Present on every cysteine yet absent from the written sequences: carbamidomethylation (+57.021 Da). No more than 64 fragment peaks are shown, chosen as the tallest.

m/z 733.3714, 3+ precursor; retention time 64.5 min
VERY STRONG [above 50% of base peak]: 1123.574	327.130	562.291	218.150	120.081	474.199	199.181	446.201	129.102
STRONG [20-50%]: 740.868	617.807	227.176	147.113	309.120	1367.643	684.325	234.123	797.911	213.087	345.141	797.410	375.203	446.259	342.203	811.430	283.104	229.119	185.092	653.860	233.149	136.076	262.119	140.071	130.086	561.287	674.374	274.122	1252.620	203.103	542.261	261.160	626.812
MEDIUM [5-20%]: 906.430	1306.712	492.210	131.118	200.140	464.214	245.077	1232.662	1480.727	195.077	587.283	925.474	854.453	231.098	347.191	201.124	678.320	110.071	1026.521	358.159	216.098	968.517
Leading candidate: ETNFLLLDEPTNHLDVEAK (prob. 0.99)
Modifications: none
Chemical formula: C97H152N24O34
Calculated mass: 2197.0903 Da
Precursor mass error: +1.0 ppm
Bond coverage: 17 of 18
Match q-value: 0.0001
Source protein: ATP-binding cassette domain-containing protein (GQ588_08455, A0A857DJJ2)
Precursor neutral mass: 2197.092 Da
Residues the ladder does not order: E1-T2
Fragment annotation: y10 at 1123.574, b3-H2O at 327.130, y10²⁺ at 562.291, y2 at 218.150, imm F at 120.081, b4-H2O at 474.199, LL-CO internal at 199.181, y1-H2O at 129.102, y13²⁺ at 740.868, y11-H2O²⁺ at 617.807, LL internal at 227.176, y1 at 147.113, y12 at 1367.643, y12²⁺ at 684.325, NF-CO internal at 234.123, y14²⁺ isotope at 797.911, b2-H2O at 213.087, b3 at 345.141, y14²⁺ at 797.410, NFL internal at 375.203, y4 at 446.259, LLD internal at 342.203, y7 at 811.430, LD internal at 229.119, NF internal at 262.119, y1-NH3 at 130.086, y5 at 561.287, y6 at 674.374, y11 at 1252.620, a2 at 203.103, FL internal at 261.160, y11²⁺ at 626.812, b4 at 492.210, y2-H2O at 200.140, a4 at 464.214, DE internal at 245.077, y13 at 1480.727, b5-H2O at 587.283, y8 at 925.474, b2 at 231.098, y3 at 347.191, y2-NH3 at 201.124, PTNHLD internal at 678.320, imm H at 110.071, y9 at 1026.521, LDE internal at 358.159, TN internal at 216.098

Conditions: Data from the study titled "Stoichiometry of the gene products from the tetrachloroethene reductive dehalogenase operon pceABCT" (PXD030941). Sample organism: Dehalobacter restrictus. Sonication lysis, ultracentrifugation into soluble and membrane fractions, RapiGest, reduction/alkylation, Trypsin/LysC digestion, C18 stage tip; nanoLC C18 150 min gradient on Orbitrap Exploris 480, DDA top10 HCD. Protease for the digest: trypsin. For these measurements the instrument was Orbitrap Exploris 480 and fragmentation was done by HCD.